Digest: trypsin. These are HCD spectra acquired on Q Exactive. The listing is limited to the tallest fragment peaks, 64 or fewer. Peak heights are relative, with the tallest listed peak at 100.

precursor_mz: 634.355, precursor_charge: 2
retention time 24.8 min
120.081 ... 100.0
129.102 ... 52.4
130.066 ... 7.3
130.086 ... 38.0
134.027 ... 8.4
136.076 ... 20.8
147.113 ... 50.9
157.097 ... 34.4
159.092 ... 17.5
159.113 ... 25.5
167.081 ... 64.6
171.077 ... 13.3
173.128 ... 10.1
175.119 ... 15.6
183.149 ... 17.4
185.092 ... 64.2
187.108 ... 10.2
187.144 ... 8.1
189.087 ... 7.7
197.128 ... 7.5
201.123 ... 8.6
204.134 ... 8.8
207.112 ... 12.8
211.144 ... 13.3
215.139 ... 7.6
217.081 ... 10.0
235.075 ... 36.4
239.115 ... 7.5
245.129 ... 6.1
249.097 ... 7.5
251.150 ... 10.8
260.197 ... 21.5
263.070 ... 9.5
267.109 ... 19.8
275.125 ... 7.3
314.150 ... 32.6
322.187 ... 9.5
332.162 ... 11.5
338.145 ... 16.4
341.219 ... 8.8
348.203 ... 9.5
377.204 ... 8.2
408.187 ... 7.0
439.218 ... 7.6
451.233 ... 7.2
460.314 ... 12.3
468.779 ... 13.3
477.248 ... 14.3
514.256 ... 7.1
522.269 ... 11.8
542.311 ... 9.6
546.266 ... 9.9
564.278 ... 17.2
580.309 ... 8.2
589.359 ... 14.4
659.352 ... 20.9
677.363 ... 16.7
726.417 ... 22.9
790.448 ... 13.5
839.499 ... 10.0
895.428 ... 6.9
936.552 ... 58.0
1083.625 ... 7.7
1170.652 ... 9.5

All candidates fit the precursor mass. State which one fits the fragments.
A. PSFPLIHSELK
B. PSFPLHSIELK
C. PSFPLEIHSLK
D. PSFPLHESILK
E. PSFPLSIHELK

Final answer: D, PSFPLHESILK. The b and y ions that match come to 11 for A, 12 for B, 11 for C, 14 for D and 11 for E.

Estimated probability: 0.99
Labelled peaks:
120.081	imm(F)
167.081	b2-H2O
185.092	b2
936.552	y8
129.102	y1-H2O
147.113	y1
130.086	y1-NH3
157.097	a2
314.150	b3-H2O
726.417	y6
260.197	y2
267.109	internal-HE
183.149	internal-PL-CO
564.278	internal-PLHES
677.363	internal-PLHESI
589.359	y5
477.248	internal-PLHE
468.779	y8(2+)
211.144	internal-PL
460.314	y4
332.162	b3
251.150	internal-LH
173.128	internal-SI-CO
839.499	y7
217.081	internal-ES
542.311	y9(2+)
1170.652	y10
348.203	internal-PLH
201.123	internal-SI
1083.625	y9
189.087	internal-ES-CO
439.218	b8-H2O(2+)
239.115	internal-HE-CO
249.097	internal-HE-H2O
895.428	b8
245.129	internal-FP